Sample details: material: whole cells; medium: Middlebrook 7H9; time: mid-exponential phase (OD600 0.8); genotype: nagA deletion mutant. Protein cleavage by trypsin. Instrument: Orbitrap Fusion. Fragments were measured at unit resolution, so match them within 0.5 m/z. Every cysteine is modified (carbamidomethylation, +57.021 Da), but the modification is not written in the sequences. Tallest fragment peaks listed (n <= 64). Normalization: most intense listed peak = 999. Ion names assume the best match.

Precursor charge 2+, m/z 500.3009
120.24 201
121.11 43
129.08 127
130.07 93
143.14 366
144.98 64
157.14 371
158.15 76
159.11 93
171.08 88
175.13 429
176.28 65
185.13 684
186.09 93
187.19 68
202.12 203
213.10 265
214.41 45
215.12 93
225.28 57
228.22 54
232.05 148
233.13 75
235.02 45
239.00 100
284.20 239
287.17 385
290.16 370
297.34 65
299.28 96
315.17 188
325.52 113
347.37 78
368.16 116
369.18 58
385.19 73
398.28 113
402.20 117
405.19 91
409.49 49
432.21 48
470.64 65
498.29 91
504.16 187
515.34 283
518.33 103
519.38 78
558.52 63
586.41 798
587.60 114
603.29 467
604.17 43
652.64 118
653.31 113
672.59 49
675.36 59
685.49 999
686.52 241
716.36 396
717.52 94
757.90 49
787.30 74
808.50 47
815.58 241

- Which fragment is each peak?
  175.13: y1 +R, 402.20: y3 +NL, 515.34: y4 +I, 586.41: y5 +A, 685.49: y6 +V, 144.98: b2 +SG, 202.12: b3 +G, 315.17: b4 +I, 157.14: y1-H2O, 385.19: y3-NH3, 498.29: y4-NH3, 808.50: b9-NH3, 287.17: a4, 587.60: y5 13C, 686.52: y6 13C

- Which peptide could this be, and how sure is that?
  SGGIVAINLR
Confidence: 99%

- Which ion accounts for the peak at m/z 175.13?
  m/z 175.13 is assigned as y1, that is, the last residue (R), charge 1+.